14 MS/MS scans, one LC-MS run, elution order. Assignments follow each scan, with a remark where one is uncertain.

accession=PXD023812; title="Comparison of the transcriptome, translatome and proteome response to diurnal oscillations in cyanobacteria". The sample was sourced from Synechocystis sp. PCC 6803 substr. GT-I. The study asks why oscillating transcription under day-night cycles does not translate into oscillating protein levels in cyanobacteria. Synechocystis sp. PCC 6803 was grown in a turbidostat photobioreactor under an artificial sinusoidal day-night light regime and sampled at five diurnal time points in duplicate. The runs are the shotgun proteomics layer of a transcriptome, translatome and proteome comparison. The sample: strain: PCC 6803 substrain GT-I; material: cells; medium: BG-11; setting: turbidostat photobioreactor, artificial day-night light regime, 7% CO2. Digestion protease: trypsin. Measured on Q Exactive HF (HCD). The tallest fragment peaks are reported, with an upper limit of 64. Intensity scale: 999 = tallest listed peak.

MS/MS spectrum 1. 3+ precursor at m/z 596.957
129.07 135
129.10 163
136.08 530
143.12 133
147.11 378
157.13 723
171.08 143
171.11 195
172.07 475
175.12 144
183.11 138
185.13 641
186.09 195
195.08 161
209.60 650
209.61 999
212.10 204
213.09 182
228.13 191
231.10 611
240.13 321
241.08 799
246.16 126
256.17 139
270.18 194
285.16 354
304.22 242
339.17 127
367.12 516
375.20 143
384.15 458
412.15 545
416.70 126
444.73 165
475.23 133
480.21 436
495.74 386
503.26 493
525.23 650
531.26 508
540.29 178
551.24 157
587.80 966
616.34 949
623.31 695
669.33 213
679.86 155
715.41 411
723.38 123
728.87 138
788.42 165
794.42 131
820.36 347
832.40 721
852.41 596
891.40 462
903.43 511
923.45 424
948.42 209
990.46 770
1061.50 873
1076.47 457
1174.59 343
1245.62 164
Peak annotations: 147.11 is y1 | 540.29 is y4 | 669.33 is y5 | 832.40 is y6 | 416.70 is y6(2+) | 903.43 is y7 | 990.46 is y8 | 495.74 is y8(2+) | 1061.50 is y9 | 531.26 is y9(2+) | 1174.59 is y10 | 587.80 is y10(2+) | 1245.62 is y11 | 623.31 is y11(2+) | 679.86 is y12(2+) | 129.10 is y1-H2O | 241.08 is b2-H2O | 412.15 is b4-H2O | 525.23 is b5-H2O | 231.10 is a2 | 157.13 is int. LA-CO | 172.07 is int. GN | 185.13 is int. LA | 228.13 is int. NL | 256.17 is int. ALA | 285.16 is int. GNL | 136.08 is Y immonium
What it could be:
- EEGNLALASAYEHQQK selected as M+1 (confidence 99%)

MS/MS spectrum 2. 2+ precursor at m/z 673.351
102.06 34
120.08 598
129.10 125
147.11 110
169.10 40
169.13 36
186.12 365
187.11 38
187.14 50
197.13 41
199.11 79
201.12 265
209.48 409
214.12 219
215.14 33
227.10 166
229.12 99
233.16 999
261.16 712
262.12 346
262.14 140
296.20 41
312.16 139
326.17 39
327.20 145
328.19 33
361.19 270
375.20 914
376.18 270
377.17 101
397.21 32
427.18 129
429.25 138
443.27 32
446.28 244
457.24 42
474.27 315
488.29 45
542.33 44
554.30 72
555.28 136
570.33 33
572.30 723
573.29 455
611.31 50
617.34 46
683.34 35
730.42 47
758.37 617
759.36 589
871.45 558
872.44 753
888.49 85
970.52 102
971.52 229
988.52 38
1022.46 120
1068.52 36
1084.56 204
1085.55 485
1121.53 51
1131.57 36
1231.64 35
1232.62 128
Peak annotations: 147.11 is y1 | 262.14 is y2 | 377.17 is y3 | 573.29 is y5 | 759.36 is y7 | 872.44 is y8 | 971.52 is y9 | 1085.55 is y10 | 1232.62 is y11 | 261.16 is b2 | 375.20 is b3 | 474.27 is b4 | 1084.56 is b10 | 129.10 is y1-H2O | 555.28 is y5-H2O | 1068.52 is y10-NH3 | 457.24 is b4-NH3 | 570.33 is b5-NH3 | 233.16 is a2 | 446.28 is a4 | 169.13 is int. PV-CO | 186.12 is int. NV-CO | 197.13 is int. PV | 199.11 is int. EP-CO | 214.12 is int. NV | 227.10 is int. EP | 262.12 is int. FN | 312.16 is int. PVD | 326.17 is int. EPV | 327.20 is int. NVL | 361.19 is int. FNV | 397.21 is int. LGEP | 427.18 is int. PVDN[+0.9840] | 102.06 is E immonium | 120.08 is F immonium
What it could be:
- IFNVLGEPVDN[+0.9840]K (confidence 99%)

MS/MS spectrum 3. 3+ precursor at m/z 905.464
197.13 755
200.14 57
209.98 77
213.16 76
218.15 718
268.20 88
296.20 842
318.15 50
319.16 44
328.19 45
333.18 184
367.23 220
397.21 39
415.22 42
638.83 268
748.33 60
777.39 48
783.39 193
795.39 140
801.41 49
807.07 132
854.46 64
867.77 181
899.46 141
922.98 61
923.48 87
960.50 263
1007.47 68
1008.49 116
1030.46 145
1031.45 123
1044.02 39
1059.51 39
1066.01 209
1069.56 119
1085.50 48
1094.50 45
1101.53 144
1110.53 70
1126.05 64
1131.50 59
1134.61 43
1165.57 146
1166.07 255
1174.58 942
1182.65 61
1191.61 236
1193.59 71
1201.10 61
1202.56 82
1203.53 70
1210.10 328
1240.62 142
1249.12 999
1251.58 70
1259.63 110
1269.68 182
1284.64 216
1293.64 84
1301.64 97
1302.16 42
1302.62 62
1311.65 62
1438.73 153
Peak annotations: 218.15 is y2 | 333.18 is y3 | 795.39 is y7 | 1007.47 is y9 | 638.83 is y11(2+) | 801.41 is y14(2+) | 922.98 is y16(2+) | 1126.05 is y19(2+) | 1174.58 is y20(2+) | 1210.10 is y21(2+) | 807.07 is y21(3+) | 1259.63 is y22(2+) | 197.13 is b2 | 296.20 is b3 | 367.23 is b4 | 1438.73 is b13 | 854.46 is b15(2+) | 960.50 is b17(2+) | 1191.61 is b21(2+) | 1249.12 is b22(2+) | 1284.64 is b23(2+) | 200.14 is y2-H2O | 1165.57 is y20-H2O(2+) | 1166.07 is y20-NH3(2+) | 1201.10 is y21-H2O(2+) | 1193.59 is b11-NH3 | 1240.62 is b22-NH3(2+) | 268.20 is a3 | 899.46 is precursor-H2O(3+) | 923.48 is y16(2+) M+1
What it could be:
- [+26.0157]-LGVAPYNESRPVELRPDFSLDDAK (confidence 85%)

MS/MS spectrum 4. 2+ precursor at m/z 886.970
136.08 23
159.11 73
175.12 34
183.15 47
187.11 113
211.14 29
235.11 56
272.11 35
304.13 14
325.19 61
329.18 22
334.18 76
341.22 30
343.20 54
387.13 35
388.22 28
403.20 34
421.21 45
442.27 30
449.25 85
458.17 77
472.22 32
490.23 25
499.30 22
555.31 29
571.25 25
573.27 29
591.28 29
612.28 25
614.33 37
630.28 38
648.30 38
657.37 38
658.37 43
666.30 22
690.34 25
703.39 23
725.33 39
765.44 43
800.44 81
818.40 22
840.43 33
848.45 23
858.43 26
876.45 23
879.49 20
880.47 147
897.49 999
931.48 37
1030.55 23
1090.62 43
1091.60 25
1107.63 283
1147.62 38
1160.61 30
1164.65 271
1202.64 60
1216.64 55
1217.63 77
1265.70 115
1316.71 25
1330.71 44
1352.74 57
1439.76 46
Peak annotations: 343.20 is y3 | 499.30 is y4 | 703.39 is y6 | 800.44 is y7 | 897.49 is y8 | 449.25 is y8(2+) | 1107.63 is y10 | 1164.65 is y11 | 1265.70 is y12 | 1352.74 is y13 | 1439.76 is y14 | 187.11 is b2 | 334.18 is b3 | 421.21 is b4 | 666.30 is b7 | 876.45 is b9 | 325.19 is y3-H2O | 880.47 is y8-NH3 | 1147.62 is y11-NH3 | 403.20 is b4-H2O | 490.23 is b5-H2O | 591.28 is b6-H2O | 648.30 is b7-H2O | 858.43 is b9-H2O | 159.11 is a2 | 848.45 is a9 | 183.15 is int. PI-CO | 211.14 is int. PI | 235.11 is int. FS | 555.31 is int. PPGFR
What it could be:
- SVFSSTGPIPPGFRPIN (confidence 99%)

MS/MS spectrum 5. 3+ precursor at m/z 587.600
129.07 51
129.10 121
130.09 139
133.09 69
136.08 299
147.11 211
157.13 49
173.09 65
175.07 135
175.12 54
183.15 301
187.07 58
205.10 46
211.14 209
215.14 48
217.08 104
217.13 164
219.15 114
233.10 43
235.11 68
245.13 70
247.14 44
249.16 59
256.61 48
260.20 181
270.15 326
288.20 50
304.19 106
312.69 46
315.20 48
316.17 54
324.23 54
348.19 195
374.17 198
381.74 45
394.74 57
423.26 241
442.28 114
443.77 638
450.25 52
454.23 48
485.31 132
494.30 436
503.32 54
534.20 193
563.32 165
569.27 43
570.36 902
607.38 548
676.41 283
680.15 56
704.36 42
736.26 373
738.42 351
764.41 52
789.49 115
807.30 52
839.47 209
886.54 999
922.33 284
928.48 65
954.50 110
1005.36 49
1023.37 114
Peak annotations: 147.11 is y1 | 260.20 is y2 | 423.26 is y3 | 494.30 is y4 | 607.38 is y5 | 738.42 is y6 | 839.47 is y7 | 954.50 is y8 | 245.13 is b2 | 374.17 is b3 | 534.20 is b4 | 736.26 is b6 | 807.30 is b7 | 922.33 is b8 | 1023.37 is b9 | 129.10 is y1-H2O | 130.09 is y1-NH3 | 1005.36 is b9-H2O | 217.13 is a2 | 316.17 is int. MLA | 348.19 is int. LAY | 136.08 is Y immonium
What it could be:
- PFEC[+57.0215]SDADTMLAYLK (confidence 99%)

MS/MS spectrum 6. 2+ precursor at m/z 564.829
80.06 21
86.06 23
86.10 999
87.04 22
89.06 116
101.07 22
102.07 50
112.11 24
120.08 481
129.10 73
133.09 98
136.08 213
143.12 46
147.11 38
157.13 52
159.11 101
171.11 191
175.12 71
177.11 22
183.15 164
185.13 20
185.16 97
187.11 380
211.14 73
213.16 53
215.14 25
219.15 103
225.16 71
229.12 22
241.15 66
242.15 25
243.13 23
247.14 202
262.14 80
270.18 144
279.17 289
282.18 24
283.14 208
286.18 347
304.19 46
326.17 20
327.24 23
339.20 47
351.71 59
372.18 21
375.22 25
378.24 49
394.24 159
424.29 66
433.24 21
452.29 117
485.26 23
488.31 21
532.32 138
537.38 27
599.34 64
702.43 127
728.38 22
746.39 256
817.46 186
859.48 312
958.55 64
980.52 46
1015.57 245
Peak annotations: 147.11 is y1 | 262.14 is y2 | 375.22 is y3 | 488.31 is y4 | 746.39 is y6 | 859.48 is y7 | 958.55 is y8 | 1015.57 is y9 | 171.11 is b2 | 270.18 is b3 | 129.10 is y1-H2O | 599.34 is y5-H2O | 728.38 is y6-H2O | 143.12 is a2 | 372.18 is int. IET[+27.9949] | 485.26 is int. IET[+27.9949]L | 86.10 is L/I immonium
What it could be:
- IGVIET[+27.9949]LLDK (confidence 90%)

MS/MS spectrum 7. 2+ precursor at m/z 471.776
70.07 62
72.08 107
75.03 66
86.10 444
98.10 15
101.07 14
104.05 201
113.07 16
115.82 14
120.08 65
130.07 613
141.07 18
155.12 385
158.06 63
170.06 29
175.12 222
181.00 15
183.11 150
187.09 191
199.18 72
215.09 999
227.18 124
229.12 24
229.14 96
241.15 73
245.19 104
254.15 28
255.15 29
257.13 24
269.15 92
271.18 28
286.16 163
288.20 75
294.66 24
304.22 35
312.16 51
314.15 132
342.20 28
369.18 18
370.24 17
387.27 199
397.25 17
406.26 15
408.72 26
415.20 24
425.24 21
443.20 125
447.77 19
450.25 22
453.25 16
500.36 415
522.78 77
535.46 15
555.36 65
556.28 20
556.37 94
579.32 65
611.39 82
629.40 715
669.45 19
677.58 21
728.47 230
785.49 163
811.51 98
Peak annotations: 175.12 is y1 | 288.20 is y2 | 387.27 is y3 | 500.36 is y4 | 629.40 is y5 | 728.47 is y6 | 785.49 is y7 | 158.06 is b1 | 215.09 is b2 | 314.15 is b3 | 443.20 is b4 | 556.28 is b5 | 271.18 is y2-NH3 | 370.24 is y3-NH3 | 611.39 is y5-H2O | 130.07 is a1 | 187.09 is a2 | 286.16 is a3 | 415.20 is a4 | 229.12 is int. VE | 342.20 is int. VEL | 72.08 is V immonium | 86.10 is L/I immonium | 104.05 is M immonium
What it could be:
- [+26.0157]-MGVELVLR (confidence 90%)

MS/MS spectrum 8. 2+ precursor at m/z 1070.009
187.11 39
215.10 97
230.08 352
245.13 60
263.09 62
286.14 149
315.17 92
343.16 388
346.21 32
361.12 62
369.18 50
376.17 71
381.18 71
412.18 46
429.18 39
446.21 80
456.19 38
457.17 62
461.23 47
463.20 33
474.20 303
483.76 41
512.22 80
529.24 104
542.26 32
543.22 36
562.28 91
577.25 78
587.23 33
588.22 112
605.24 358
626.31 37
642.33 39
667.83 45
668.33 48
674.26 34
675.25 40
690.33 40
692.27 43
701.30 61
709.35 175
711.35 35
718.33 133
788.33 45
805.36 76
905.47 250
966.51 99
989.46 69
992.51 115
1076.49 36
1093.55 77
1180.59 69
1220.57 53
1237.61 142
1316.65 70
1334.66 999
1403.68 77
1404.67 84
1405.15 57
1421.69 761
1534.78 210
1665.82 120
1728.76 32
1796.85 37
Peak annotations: 346.21 is y3 | 461.23 is y4 | 562.28 is y5 | 709.35 is y6 | 905.47 is y8 | 992.51 is y9 | 1093.55 is y10 | 1180.59 is y11 | 1237.61 is y12 | 1334.66 is y13 | 667.83 is y13(2+) | 1421.69 is y14 | 711.35 is y14(2+) | 1534.78 is y15 | 1665.82 is y16 | 1796.85 is y17 | 230.08 is b2 | 343.16 is b3 | 474.20 is b4 | 605.24 is b5 | 718.33 is b6 | 805.36 is b7 | 1316.65 is y13-H2O | 1403.68 is y14-H2O | 1404.67 is y14-NH3 | 456.19 is b4-H2O | 457.17 is b4-NH3 | 587.23 is b5-H2O | 588.22 is b5-NH3 | 701.30 is b6-NH3 | 788.33 is b7-NH3 | 315.17 is a3 | 446.21 is a4 | 577.25 is a5 | 690.33 is a6 | 245.13 is int. IM | 263.09 is int. MM | 286.14 is int. TSP | 376.17 is int. IMM | 463.20 is int. MMIS | 668.33 is y13(2+) M+1
What it could be:
- NN[+0.9840]IMMISPGSTSPVFTDQAK (confidence 95%)
- N[+0.9840]NIMMISPGSTSPVFTDQAK (confidence 5%)
Positional isomers that this scan does not fully resolve.

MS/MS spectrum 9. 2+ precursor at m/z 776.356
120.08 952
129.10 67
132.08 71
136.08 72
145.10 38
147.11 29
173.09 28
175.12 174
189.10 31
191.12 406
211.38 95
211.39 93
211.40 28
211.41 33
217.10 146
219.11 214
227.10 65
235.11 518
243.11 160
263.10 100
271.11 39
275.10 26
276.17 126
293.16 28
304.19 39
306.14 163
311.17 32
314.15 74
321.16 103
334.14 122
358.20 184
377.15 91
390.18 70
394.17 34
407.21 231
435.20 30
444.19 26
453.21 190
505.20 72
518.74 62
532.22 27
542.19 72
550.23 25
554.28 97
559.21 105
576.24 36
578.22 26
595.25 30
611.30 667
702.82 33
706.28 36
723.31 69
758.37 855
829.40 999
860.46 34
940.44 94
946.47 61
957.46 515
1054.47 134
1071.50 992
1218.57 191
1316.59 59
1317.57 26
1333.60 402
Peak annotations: 175.12 is y1 | 276.17 is y2 | 407.21 is y3 | 554.28 is y4 | 611.30 is y5 | 758.37 is y6 | 829.40 is y7 | 957.46 is y8 | 1071.50 is y9 | 1218.57 is y10 | 1333.60 is y11 | 702.82 is y12(2+) | 219.11 is b2 | 334.14 is b3 | 595.25 is b5 | 723.31 is b6 | 390.18 is y3-NH3 | 940.44 is y8-NH3 | 1054.47 is y9-NH3 | 578.22 is b5-NH3 | 706.28 is b6-NH3 | 191.12 is a2 | 306.14 is a3 | 235.11 is int. N[+0.9840]F-CO | 243.11 is int. NQ | 263.10 is int. N[+0.9840]F | 314.15 is int. NQA | 377.15 is int. N[+0.9840]FN | 505.20 is int. N[+0.9840]FNQ | 120.08 is F immonium
What it could be:
- FAN[+0.9840]FNQAFGFMTR (confidence 99%)

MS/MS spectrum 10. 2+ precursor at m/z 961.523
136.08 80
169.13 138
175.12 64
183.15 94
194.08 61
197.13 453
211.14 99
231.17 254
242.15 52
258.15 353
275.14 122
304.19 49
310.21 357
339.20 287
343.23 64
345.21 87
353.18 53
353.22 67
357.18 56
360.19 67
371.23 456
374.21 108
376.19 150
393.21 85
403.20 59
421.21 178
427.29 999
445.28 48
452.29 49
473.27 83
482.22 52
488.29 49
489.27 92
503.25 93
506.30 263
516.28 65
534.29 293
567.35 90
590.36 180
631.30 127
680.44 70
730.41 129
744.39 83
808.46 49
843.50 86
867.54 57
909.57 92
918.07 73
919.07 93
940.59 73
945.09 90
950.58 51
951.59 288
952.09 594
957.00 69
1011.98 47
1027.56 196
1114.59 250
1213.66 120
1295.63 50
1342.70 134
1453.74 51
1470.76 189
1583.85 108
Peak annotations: 175.12 is y1 | 1027.56 is y8 | 1114.59 is y9 | 1213.66 is y10 | 1342.70 is y11 | 1470.76 is y12 | 1583.85 is y13 | 211.14 is b2 | 339.20 is b3 | 452.29 is b4 | 808.46 is b7 | 1453.74 is y12-NH3 | 183.15 is a2
What it could be:
- PLQIQEVSPWIEDVLR (confidence 99%)

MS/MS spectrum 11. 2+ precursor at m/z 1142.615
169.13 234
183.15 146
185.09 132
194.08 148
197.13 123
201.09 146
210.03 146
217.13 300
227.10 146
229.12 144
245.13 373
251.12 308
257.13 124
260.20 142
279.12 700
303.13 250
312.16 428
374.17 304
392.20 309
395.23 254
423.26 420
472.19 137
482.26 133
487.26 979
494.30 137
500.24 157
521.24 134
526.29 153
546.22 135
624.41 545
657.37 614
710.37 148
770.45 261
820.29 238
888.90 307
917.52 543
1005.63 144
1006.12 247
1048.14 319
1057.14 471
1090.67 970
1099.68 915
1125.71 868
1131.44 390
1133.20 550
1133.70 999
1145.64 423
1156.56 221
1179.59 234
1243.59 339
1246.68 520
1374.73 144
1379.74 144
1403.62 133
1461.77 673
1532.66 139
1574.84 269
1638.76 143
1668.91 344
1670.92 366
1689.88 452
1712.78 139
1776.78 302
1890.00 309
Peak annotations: 487.26 is y4 | 657.37 is y6 | 770.45 is y7 | 917.52 is y8 | 1145.64 is y10 | 1246.68 is y11 | 1374.73 is y12 | 1461.77 is y13 | 1689.88 is y15 | 1890.00 is y17 | 185.09 is b2 | 395.23 is b4 | 482.26 is b5 | 710.37 is b7 | 526.29 is int. PISLD
What it could be:
- PSPISLDLSQTEVFLGLPSQR (confidence 99%)

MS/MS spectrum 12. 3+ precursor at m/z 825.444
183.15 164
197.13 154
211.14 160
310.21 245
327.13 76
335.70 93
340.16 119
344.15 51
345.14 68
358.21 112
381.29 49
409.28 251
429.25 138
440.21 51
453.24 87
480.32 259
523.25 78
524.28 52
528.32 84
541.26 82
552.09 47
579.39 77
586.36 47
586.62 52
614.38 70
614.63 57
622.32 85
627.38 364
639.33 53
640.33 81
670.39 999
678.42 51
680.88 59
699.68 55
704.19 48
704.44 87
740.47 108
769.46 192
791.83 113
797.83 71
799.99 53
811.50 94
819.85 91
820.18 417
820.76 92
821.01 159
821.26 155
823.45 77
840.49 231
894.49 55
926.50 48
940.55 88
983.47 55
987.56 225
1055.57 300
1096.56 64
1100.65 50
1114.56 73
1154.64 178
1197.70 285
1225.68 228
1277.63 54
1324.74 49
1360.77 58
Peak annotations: 670.39 is y7 | 335.70 is y7(2+) | 769.46 is y8 | 840.49 is y9 | 987.56 is y10 | 1100.65 is y11 | 1197.70 is y12 | 1360.77 is y13 | 680.88 is y13(2+) | 345.14 is b3 | 1114.56 is b10 | 1277.63 is b11 | 327.13 is b3-H2O | 440.21 is b4-H2O | 541.26 is b5-H2O | 640.33 is b6-H2O | 983.47 is b9-H2O | 1096.56 is b10-H2O | 340.16 is int. PGNA | 344.15 is int. N[+0.9840]DL | 358.21 is int. PLF | 429.25 is int. PLFA | 453.24 is int. PGNAI | 524.28 is int. PGNAIA | 528.32 is int. PLFAV
What it could be:
- ENTLTVN[+0.9840]DLIYPLFAVPGNAIAK (confidence 85%)

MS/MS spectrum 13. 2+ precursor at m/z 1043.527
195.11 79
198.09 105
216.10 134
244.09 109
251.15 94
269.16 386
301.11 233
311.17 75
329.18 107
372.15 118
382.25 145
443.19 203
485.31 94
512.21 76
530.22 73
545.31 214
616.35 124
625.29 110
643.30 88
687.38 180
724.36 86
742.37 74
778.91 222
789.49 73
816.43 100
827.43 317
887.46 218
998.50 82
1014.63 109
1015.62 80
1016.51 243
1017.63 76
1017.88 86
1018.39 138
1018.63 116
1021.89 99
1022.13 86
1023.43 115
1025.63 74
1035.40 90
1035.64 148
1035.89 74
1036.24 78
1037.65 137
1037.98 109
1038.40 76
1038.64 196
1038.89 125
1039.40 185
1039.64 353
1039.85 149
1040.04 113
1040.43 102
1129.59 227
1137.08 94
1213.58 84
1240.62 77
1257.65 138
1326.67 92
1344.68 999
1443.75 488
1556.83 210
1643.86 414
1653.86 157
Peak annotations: 269.16 is y2 | 382.25 is y3 | 545.31 is y4 | 616.35 is y5 | 687.38 is y6 | 816.43 is y7 | 887.46 is y8 | 1016.51 is y9 | 1129.59 is y10 | 1257.65 is y11 | 1344.68 is y12 | 1443.75 is y13 | 1556.83 is y14 | 1643.86 is y15 | 443.19 is b5 | 530.22 is b6 | 643.30 is b7 | 742.37 is b8 | 251.15 is y2-H2O | 998.50 is y9-H2O | 1240.62 is y11-NH3 | 1326.67 is y12-H2O | 512.21 is b6-H2O | 625.29 is b7-H2O | 724.36 is b8-H2O | 198.09 is int. QS-H2O | 216.10 is int. QS | 244.09 is int. N[+0.9840]Q | 301.11 is int. GN[+0.9840]Q | 311.17 is int. QSL-H2O | 329.18 is int. QSL | 372.15 is int. AGN[+0.9840]Q
What it could be:
- AAGN[+0.9840]QSLVSQLEAEAAYLHL (confidence 80%)
- AAGNQ[+0.9840]SLVSQLEAEAAYLHL (confidence 10%)
Positional isomers that this scan does not fully resolve.

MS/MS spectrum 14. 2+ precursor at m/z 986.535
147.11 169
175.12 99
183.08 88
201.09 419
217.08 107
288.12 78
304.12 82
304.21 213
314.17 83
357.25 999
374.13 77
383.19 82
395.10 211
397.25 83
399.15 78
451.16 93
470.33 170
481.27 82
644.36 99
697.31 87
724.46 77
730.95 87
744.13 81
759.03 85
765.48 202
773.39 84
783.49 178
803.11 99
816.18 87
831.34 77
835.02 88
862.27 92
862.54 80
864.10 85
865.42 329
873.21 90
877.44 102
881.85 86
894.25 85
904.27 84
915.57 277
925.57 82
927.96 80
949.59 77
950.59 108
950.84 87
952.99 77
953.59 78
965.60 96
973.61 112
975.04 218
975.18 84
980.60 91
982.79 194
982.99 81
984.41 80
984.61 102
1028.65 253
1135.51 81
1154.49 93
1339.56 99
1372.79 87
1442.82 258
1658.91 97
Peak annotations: 147.11 is y1 | 357.25 is y3 | 470.33 is y4 | 915.57 is y8 | 1028.65 is y9 | 1442.82 is y13 | 201.09 is b2 | 314.17 is b3 | 831.34 is b8 | 183.08 is b2-H2O | 383.19 is b4-H2O | 288.12 is int. SEA
What it could be:
- EALSEAS[+27.9949]DIIANLFIPLK (confidence 85%)